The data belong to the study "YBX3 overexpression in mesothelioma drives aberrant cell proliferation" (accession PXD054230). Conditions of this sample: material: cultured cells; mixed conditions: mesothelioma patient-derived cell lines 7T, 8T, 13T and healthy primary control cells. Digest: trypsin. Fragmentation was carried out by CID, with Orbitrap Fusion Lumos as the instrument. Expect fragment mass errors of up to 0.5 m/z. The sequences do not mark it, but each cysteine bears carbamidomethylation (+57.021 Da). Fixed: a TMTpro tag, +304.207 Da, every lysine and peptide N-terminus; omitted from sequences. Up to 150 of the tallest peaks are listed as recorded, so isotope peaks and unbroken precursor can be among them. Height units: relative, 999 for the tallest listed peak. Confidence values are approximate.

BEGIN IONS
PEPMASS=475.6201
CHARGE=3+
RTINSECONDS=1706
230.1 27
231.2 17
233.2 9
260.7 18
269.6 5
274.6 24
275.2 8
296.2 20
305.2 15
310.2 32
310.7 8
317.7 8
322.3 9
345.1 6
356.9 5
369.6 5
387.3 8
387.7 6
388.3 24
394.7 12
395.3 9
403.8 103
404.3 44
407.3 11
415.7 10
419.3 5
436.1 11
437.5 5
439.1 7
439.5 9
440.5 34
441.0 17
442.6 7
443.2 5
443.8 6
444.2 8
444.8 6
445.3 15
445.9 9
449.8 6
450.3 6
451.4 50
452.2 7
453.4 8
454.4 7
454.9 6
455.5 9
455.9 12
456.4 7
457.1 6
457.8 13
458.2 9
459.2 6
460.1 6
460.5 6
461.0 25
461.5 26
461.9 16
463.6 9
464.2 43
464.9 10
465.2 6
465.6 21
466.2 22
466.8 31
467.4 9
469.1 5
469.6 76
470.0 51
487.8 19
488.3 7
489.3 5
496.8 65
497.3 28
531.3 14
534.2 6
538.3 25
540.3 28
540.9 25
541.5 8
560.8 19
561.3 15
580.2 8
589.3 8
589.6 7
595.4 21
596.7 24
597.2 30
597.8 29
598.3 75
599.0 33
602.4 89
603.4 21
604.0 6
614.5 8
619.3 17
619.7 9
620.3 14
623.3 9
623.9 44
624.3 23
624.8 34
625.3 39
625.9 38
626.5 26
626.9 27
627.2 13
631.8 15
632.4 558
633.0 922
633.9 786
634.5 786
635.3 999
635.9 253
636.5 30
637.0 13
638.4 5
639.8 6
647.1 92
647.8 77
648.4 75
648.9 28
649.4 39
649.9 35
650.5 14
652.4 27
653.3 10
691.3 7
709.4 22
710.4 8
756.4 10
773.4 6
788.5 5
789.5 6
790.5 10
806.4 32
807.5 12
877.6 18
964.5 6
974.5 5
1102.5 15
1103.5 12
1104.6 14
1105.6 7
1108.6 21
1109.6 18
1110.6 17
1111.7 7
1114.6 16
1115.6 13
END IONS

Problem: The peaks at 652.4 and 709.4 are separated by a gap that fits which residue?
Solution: It works out to 57.0, which fits glycine (G) (residue mass 57.0).

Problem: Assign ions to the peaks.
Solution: 451.4 y1; 538.3 y2; 595.4 y3; 652.4 y4; 709.4 y5; 806.4 y6; 403.8 y6++; 461.5 b1; 602.4 b3-NH3; 603.4 b3-NH3 13C; 653.3 y4 13C; 710.4 y5 13C; 807.5 y6 13C

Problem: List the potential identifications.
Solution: RSAPGGGSK (high)

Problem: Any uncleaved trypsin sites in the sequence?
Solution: The missed-cleavage count is 1, with no cut after R1.

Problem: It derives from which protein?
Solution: Nucleophosmin (NPM1, P06748), residues 142 to 150.